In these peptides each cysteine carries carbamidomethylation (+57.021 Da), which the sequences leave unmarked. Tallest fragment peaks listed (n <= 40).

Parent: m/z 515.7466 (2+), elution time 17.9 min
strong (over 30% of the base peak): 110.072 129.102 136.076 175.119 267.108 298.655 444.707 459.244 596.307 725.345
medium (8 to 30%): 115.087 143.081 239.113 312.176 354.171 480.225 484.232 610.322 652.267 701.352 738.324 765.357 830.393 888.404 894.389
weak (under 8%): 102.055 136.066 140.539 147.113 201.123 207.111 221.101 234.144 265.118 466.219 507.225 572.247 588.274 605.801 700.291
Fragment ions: 175.12 = y1 +R, 312.18 = y2 +H, 459.24 = y3 +F, 596.31 = y4 +H, 298.66 = y4^2+, 725.35 = y5 +E, 888.40 = y6 +Y, 444.71 = y6^2+, 480.23 = y7^2+ +A, 143.08 = b2 +AA, 572.25 = b5 +YEH, 354.17 = y5-H2O^2+, 115.09 = a2, 507.23 = precursor-NH3^2+, 239.11 = int EH-CO, 267.11 = int EH, 102.06 = immonium E, 110.07 = immonium H, 136.08 = immonium Y
What it could be:
- AAYEHFHR | 0.99
Modified residues: none
Molecular formula: C47H63N15O12
Theoretical neutral mass: 1029.4781 Da
Precursor mass error: +0.6 ppm
Share of listed intensity explained: 67%
Source protein: Periplakin (PPL, O60437)
Residues: 730-737
Protein's organism: Homo sapiens
Observed mass: 1029.479 Da

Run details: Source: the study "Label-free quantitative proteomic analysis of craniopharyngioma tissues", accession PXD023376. Species: Homo sapiens. Sample details: material: tumor tissue; clinical group: papillary craniopharyngioma. The peptides result from digestion with trypsin. Precursors were fragmented using HCD; instrument: Q Exactive Plus.